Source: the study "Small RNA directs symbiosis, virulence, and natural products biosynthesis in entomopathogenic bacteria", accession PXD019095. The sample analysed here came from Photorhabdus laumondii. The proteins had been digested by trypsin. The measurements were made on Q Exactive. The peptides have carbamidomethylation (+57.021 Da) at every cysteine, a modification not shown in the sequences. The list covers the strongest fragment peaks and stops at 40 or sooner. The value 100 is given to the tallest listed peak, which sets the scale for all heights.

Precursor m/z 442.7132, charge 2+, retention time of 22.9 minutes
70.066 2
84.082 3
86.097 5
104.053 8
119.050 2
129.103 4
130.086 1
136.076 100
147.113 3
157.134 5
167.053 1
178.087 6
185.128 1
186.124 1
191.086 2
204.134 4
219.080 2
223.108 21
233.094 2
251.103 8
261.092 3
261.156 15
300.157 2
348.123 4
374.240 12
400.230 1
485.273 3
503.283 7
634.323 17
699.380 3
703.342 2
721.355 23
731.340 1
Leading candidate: YSMELGGK - confident, 99%
Modifications: none
Mass error: +1.0 ppm
Share of listed intensity explained: 92%
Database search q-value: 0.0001
Protein's organism: Photorhabdus laumondii
Observed mass: 883.412 Da
Peak identities:
84.082 → K-NH3 immonium
86.097 → L/I immonium
104.053 → M immonium
129.103 → y1-H2O
130.086 → y1-NH3
136.076 → Y immonium
147.113 → y1
186.124 → y2-H2O
191.086 → internal-SM-CO
204.134 → y2
219.080 → internal-SM
223.108 → a2
233.094 → b2-H2O
251.103 → b2
261.092 → internal-ME
261.156 → y3
300.157 → internal-ELG
348.123 → internal-SME
374.240 → y4
485.273 → y5-H2O
503.283 → y5
634.323 → y6
703.342 → y7-H2O
721.355 → y7